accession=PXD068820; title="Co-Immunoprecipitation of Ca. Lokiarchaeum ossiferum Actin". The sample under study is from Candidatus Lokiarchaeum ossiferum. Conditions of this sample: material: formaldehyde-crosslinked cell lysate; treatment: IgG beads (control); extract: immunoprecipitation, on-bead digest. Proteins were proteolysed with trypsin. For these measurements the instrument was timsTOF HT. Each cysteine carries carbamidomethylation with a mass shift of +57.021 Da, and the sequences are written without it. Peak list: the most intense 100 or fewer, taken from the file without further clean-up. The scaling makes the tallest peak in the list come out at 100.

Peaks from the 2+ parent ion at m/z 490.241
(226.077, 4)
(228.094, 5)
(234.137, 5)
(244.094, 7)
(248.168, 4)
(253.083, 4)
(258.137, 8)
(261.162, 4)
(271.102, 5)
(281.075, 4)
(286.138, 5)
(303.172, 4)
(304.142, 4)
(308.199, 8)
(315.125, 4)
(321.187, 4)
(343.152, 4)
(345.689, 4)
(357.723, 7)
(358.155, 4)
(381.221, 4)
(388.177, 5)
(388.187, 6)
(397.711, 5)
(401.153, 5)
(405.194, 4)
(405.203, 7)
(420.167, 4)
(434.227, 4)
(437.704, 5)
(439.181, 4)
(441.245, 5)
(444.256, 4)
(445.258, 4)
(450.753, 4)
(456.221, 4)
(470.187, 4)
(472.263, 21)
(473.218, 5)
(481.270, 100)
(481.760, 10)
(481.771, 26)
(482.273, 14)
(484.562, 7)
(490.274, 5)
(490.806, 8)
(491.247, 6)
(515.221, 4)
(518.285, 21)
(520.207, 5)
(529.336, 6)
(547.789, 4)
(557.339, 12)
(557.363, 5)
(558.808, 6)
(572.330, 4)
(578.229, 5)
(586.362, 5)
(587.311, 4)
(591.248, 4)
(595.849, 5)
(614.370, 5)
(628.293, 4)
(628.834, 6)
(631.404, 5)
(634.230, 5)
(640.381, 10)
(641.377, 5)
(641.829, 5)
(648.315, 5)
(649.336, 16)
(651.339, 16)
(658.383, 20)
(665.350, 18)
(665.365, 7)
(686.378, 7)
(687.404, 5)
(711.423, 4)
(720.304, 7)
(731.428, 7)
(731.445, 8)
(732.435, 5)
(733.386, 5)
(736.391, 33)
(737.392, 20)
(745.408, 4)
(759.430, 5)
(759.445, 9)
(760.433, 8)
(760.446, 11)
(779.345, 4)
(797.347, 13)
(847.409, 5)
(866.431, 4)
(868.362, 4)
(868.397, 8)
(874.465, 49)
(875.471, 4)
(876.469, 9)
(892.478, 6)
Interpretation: NEAFIEEK
Certainty: probable
Modifications: none
Molecular formula: C43H66N10O16
Monoisotopic mass: 978.4658 Da
Protein: RNA polymerase-associated protein RapA (NEF87_000478, A0ABY6HLL0)
Observed mass: 978.467 Da
Order taken from the database: N1-E2, E6-K8
Peak annotations: b2 244.094; b3 315.125; y3-17 388.177; y3 405.194; y4 518.285; y5-17 648.315; y5 665.350; y6 736.391; y6 iso1 737.392; y7-18 847.409